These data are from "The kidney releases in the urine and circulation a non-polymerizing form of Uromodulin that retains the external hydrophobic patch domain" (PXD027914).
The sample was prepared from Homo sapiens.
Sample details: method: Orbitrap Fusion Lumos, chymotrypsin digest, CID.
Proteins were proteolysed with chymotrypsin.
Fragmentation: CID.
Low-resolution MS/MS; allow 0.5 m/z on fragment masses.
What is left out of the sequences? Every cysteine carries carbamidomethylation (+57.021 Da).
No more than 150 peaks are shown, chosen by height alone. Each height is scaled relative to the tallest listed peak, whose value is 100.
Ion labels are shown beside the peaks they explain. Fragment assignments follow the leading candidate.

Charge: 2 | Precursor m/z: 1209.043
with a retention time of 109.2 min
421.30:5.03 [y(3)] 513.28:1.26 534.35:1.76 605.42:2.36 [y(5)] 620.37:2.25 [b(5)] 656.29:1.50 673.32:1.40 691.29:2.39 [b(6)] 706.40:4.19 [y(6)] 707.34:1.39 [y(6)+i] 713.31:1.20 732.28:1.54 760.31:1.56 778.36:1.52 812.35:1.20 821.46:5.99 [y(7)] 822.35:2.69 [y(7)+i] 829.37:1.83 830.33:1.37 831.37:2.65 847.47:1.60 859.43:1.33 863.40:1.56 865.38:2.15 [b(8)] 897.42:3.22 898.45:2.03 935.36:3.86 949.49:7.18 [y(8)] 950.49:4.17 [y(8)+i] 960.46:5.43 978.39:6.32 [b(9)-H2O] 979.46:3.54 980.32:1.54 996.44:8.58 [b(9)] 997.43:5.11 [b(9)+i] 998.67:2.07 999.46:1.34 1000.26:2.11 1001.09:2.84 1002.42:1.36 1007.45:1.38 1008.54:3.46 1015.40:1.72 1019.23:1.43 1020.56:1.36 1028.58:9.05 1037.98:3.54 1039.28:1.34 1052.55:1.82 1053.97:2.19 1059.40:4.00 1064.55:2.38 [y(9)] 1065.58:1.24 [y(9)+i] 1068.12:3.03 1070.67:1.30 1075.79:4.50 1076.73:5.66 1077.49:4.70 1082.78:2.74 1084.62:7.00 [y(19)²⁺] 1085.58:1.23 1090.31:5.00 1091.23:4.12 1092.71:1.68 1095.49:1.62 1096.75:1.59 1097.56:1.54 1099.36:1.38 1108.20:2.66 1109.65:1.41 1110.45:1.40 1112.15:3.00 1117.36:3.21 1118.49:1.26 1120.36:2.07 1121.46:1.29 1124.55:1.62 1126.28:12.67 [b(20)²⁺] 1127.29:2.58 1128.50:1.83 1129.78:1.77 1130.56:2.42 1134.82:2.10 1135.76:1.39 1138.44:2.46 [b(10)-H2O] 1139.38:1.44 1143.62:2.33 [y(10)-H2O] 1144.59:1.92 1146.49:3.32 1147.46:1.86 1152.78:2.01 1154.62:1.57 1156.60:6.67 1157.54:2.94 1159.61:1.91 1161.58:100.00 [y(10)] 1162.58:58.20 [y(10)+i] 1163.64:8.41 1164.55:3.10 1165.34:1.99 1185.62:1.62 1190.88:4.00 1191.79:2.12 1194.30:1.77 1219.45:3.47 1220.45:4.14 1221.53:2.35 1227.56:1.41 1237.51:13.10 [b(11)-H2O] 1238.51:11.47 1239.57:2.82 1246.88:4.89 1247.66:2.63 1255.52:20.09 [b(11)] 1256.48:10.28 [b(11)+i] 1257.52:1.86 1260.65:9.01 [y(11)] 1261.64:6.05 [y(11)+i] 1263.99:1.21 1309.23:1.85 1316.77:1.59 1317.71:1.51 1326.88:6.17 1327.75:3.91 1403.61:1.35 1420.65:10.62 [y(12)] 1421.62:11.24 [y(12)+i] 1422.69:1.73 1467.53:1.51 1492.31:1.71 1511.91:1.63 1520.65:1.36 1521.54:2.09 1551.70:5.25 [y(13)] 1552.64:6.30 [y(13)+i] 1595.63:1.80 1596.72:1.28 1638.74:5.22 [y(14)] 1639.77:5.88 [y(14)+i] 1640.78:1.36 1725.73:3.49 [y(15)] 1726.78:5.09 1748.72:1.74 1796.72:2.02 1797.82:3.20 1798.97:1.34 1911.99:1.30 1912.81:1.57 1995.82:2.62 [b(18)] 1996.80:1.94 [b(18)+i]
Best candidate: TFQQN[+0.9840]ASSMCVPDQDTAIRVF picked at isotope +1, highly likely, 85%
Calculated mass: 2415.0835 Da
Intensity explained: 56%
Bonds covered: 15 of 20
Observed mass: 2416.071 Da (M+1 peak)
Stretches of unproven order: T1-F2, Q3-N5, A17-I18, R19-V20